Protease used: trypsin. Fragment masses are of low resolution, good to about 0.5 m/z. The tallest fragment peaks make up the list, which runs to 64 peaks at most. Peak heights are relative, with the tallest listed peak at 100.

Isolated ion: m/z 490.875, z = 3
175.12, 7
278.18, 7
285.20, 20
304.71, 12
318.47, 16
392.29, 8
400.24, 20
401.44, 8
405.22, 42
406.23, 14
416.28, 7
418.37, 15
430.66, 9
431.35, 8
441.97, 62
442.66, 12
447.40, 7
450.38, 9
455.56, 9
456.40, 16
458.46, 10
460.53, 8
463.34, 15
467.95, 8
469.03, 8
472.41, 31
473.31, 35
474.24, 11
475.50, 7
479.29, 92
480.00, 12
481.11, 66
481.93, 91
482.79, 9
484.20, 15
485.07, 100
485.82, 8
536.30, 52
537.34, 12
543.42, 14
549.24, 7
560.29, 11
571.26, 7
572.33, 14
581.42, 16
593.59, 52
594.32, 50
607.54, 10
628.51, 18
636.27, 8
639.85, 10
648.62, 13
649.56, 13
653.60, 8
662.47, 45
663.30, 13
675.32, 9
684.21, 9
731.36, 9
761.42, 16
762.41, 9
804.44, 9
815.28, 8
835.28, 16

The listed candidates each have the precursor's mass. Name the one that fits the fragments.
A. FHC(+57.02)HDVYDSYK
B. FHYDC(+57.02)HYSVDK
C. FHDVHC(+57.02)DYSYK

FHDVHC(+57.02)DYSYK (C).

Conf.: confident
Peak assignments: b2 at 285.20, b3 at 400.24, y6^2 at 418.37, y10^3 at 441.97, b7-H2O^2 at 447.40, b7^2 at 456.40, p-H2O^3 at 485.07, y8^2 at 536.30, y4 at 560.29, b9^2 at 581.42, y9^2 at 593.59, b5 at 636.27, y10^2 at 662.47, y5 at 675.32, y6 at 835.28